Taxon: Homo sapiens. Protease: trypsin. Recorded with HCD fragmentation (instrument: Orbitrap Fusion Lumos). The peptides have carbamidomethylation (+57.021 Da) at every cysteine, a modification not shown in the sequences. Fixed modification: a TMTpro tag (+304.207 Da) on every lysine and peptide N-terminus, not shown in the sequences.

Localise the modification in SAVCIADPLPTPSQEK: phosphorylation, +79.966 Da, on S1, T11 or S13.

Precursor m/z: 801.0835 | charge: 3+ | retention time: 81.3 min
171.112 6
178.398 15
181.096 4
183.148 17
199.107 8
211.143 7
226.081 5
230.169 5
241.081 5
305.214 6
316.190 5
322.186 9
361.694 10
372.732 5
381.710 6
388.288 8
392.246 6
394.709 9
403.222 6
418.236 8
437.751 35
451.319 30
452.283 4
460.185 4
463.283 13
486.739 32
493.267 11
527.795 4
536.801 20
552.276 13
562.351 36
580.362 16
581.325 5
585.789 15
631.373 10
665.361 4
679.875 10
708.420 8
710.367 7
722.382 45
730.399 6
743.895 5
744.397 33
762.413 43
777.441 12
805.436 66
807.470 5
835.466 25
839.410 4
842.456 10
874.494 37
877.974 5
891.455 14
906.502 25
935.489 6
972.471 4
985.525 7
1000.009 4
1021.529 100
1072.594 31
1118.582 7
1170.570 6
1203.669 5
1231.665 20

The evidence from y5^2 at 486.739 and y5 at 972.471 fits S13 and not T11. S13 accounts for y5^2 at 486.739, b4 at 722.382 and b7 at 1021.529, which S1 cannot do. It sits on S13: SAVCIADPLPTPS(ph)QEK.

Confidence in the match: 99%
Fragment ions: 171.11 int(AV), 181.10 int(PT-H2O), 183.15 int(PL-CO), 199.11 int(PT), 211.14 int(PL), 305.21 whole tag, 392.25 b1, 437.75 y5-H3PO4^2, 451.32 y1, 460.19 int(CIAD), 463.28 b2, 486.74 y5^2, 536.80 y7-H3PO4^2, 562.35 b3, 580.36 y2, 585.79 y7^2, 708.42 y3, 722.38 b4, 777.44 y4-H3PO4, 807.47 a5, 835.47 b5, 874.49 y5-H3PO4, 906.50 b6, 972.47 y5, 1021.53 b7, 1072.59 y7-H3PO4, 1118.58 b8, 1170.57 y7, 1203.67 a9, 1231.67 b9